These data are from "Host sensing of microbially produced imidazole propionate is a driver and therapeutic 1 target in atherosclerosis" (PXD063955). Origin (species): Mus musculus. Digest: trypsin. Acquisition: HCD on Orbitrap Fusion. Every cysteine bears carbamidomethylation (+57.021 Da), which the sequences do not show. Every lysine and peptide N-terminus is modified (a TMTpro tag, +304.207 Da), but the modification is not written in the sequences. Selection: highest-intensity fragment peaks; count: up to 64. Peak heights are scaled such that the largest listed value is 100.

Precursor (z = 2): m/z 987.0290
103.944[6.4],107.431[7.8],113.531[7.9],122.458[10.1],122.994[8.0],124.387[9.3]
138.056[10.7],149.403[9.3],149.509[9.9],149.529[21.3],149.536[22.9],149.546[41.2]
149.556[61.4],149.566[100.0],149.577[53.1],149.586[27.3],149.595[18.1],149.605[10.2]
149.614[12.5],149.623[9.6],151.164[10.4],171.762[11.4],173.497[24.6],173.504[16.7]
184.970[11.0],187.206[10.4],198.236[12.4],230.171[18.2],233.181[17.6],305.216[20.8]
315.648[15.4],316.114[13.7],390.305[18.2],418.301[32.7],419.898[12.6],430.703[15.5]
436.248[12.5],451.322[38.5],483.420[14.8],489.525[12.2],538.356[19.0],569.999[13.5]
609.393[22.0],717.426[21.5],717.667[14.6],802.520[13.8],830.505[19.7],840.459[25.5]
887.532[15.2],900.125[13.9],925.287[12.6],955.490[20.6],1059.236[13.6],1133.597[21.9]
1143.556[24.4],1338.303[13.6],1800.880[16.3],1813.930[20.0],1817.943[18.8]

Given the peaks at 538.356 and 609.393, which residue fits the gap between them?
The gap is 71.037, which matches alanine (A), residue mass 71.037.

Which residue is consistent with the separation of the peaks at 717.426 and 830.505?
Taking the difference yields 113.079, in agreement with leucine or isoleucine (L/I), residue mass 113.084.

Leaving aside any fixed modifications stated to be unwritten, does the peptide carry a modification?
No, nothing to report.

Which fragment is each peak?
451.322 is y1 +K; 538.356 is y2 +S; 609.393 is y3 +A; 840.459 is y5 +AC; 955.490 is y6 +D; 1143.556 is y8 +GM; 418.301 is b1 +L; 717.426 is b4 +QGN; 830.505 is b5 +I; 887.532 is b6 +G; 1133.597 is b8 +MD; 390.305 is a1; 802.520 is a5; 305.216 is tag ion

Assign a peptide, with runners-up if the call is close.
- LQGNIGMDACASK - 0.99

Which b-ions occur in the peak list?
b1, b4, b5, b6 and b8.

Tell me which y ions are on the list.
y1, y2, y3, y5, y6 and y8.